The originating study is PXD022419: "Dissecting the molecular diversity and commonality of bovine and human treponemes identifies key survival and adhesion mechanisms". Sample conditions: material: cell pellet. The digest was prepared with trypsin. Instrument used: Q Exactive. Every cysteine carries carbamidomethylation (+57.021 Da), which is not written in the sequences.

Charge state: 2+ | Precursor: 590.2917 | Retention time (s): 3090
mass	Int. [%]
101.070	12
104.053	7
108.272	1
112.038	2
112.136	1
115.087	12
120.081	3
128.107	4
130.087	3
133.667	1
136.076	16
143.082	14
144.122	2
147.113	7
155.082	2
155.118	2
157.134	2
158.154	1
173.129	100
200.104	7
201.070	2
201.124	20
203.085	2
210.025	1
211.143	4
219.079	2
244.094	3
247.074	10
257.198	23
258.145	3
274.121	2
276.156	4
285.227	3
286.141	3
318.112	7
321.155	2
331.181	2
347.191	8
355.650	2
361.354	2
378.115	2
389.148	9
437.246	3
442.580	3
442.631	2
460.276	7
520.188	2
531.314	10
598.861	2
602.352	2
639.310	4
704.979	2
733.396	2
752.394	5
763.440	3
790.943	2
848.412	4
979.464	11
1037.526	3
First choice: TVMDMAALAEK (99%)
PTMs: none
Chemical formula: C49H86N12O17S2
Matched intensity: 65%
Cleavages seen: 9 of 10
Protein match: Uncharacterized protein (HMPREF9195_00429, A0AA87NTM1)
Location: 115-125
Residues whose order the peaks leave open: T1-V2
Fragment matches: 147.113 = y_1 | 276.156 = y_2 | 347.191 = y_3 | 460.276 = y_4 | 531.314 = y_5 | 602.352 = y_6 | 733.396 = y_7 | 848.412 = y_8 | 979.464 = y_9 | 201.124 = b_2 | 130.087 = y_1-NH3 | 258.145 = y_2-H2O | 173.129 = a_2 | 115.087 = int AA-CO | 143.082 = int AA | 203.085 = int MA | 219.079 = int MD-CO | 247.074 = int MD | 274.121 = int MAA | 318.112 = int DMA | 378.115 = int MDM | 389.148 = int DMAA | 104.053 = M immonium